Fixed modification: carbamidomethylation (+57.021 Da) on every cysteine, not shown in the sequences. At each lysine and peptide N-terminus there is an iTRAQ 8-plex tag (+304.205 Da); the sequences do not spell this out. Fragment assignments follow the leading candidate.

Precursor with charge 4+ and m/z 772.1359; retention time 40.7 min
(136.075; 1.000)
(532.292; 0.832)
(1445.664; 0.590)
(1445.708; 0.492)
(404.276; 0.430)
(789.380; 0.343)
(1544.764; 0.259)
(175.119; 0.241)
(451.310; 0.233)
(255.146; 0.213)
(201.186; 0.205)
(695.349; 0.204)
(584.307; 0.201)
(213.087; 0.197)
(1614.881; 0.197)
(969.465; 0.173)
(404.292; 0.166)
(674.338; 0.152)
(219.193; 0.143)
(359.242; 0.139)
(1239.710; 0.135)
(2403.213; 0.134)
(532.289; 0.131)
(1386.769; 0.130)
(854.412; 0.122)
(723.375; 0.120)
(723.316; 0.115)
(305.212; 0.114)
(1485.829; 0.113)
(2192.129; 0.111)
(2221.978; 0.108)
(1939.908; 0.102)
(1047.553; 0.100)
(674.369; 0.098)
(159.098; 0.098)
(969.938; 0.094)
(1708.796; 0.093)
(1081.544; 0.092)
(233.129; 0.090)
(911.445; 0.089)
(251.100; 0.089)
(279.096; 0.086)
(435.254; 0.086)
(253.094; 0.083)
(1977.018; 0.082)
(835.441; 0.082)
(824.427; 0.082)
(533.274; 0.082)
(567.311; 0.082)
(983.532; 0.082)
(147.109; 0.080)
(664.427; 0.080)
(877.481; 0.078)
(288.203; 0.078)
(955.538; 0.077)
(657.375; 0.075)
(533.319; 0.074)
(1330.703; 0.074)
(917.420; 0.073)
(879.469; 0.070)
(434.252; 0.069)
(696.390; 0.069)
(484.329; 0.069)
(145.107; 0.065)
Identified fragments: 136.075 = imm(Y), 175.119 = y1, 288.203 = y2, 305.212 = cleaved tag, 359.242 = y3, 404.276 = b1, 674.338 = y6, 789.380 = y7, 917.420 = y8, 1239.710 = b9, 1386.769 = b10, 1485.829 = b11, 1614.881 = b12
Rank 1: VPPRPPGYAFVEFEDYQDAEDAIR
Match confidence: very likely
Modified residues: only the fixed ones; Calculated mass: 3084.5136 Da; Mass error: +0.3 ppm; Matched intensity: 30%; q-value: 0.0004; Stretches of unproven order: P2-A9, F13-Y16, A19-D21

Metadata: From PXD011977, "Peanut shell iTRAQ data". Taxon: Arachis hypogaea. Recorded for this sample: run type: fraction series; material: shell; extract: high-pH reversed-phase peptide fraction; itraq channels: mixed treatment conditions. The enzyme used for digestion was trypsin. Instrument: TripleTOF 5600.